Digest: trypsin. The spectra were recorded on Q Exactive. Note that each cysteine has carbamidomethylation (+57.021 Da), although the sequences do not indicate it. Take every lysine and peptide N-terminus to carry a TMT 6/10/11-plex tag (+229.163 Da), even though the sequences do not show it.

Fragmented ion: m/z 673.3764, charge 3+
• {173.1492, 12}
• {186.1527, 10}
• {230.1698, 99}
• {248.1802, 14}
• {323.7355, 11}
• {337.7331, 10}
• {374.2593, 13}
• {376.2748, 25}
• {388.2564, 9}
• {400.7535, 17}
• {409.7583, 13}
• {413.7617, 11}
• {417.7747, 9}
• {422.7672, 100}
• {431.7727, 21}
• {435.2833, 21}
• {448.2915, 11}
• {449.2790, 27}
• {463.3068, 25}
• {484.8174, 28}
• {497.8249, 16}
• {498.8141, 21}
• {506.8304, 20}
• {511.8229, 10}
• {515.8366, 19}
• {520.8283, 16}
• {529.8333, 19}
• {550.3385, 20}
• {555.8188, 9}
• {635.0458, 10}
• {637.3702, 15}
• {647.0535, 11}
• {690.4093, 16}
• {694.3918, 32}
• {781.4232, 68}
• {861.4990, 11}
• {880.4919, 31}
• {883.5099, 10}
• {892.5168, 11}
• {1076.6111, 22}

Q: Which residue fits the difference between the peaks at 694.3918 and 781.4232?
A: A difference of 87.0314 is observed; it matches serine (S), residue mass 87.0320.

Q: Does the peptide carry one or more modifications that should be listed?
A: Yes, as follows: phosphorylation on S4.

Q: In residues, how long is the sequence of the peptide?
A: Peptide length = 13 residues.

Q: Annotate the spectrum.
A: tag ion (230.17) | b2++ (337.73) | y1 (376.27) | b3++ (388.26) | b4-H3PO4++ (422.77) | y2 (463.31) | b6-H3PO4++ (520.83) | y3 (550.34) | y4 (637.37) | y5 (694.39) | y6 (781.42) | y7 (880.49) | y9 (1076.61)

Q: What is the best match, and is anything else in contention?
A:
#1 SKTS[Phospho]PVVSGSSSK - 0.98

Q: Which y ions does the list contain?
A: y1, y2, y3, y4, y5, y6, y7 and y9.

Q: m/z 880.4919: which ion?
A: m/z 880.4919: y7, the last 7 residues (VSGSSSK), charge 1+.